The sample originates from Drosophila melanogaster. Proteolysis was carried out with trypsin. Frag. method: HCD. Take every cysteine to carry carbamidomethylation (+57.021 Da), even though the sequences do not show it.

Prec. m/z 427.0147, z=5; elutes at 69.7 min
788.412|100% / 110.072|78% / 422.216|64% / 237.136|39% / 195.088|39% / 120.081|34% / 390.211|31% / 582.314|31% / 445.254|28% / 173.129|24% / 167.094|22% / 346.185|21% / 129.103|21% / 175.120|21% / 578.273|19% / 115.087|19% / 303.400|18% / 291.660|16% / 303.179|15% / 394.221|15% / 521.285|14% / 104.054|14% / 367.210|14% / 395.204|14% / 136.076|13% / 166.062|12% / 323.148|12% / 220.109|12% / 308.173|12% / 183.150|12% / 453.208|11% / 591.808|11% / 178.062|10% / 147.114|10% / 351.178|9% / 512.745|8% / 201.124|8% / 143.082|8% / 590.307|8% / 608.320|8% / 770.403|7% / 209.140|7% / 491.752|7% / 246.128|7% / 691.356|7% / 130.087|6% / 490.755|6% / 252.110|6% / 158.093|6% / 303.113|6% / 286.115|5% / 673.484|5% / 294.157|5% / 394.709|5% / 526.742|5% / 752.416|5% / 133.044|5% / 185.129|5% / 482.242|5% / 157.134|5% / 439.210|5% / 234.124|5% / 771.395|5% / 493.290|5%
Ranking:
1. AACLTHHNFVNNGIHVGNR (firm, 99%)
Mods: only the fixed ones | Calculated monoisotopic mass: 2130.0290 Da | From protein: Medium-chain acyl-CoA ligase ACSF2, mitochondrial (Acsf2, Q9VMR6) | Protein positions: 247-265 | Measured neutral mass: 2130.037 Da | Order not shown by the fragments: L4-N8, G13-I14, G17-N18
Annotated peaks:
788.412|100% = ? / 110.072|78% = Imm-H / 422.216|64% = int(NGIH) / 237.136|39% = ? / 195.088|39% = ? / 120.081|34% = Imm-F / 390.211|31% = ? / 582.314|31% = y5 / 445.254|28% = y4 / 173.129|24% = ? / 167.094|22% = ? / 346.185|21% = y3 / 129.103|21% = ? / 175.120|21% = y1 / 578.273|19% = ? / 115.087|19% = a2 / 303.400|18% = ? / 291.660|16% = y5^2 / 303.179|15% = ? / 394.221|15% = ? / 521.285|14% = ? / 104.054|14% = ? / 367.210|14% = ? / 395.204|14% = ? / 136.076|13% = ? / 166.062|12% = ? / 323.148|12% = ? / 220.109|12% = ? / 308.173|12% = int(GIH) / 183.150|12% = ? / 453.208|11% = b8^2 / 591.808|11% = ? / 178.062|10% = ? / 147.114|10% = ? / 351.178|9% = ? / 512.745|8% = ? / 201.124|8% = ? / 143.082|8% = b2 / 590.307|8% = ? / 608.320|8% = ? / 770.403|7% = ? / 209.140|7% = ? / 491.752|7% = ? / 246.128|7% = ? / 691.356|7% = ? / 130.087|6% = ? / 490.755|6% = y9^2 / 252.110|6% = ? / 158.093|6% = y1-NH3 / 303.113|6% = b3 / 286.115|5% = int(NNG) / 673.484|5% = ? / 294.157|5% = int(HVG) / 394.709|5% = ? / 526.742|5% = b9^2 / 752.416|5% = y7 / 133.044|5% = Imm-C(cam) / 185.129|5% = ? / 482.242|5% = y9-NH3^2 / 157.134|5% = ? / 439.210|5% = ? / 234.124|5% = ? / 771.395|5% = ? / 493.290|5% = ?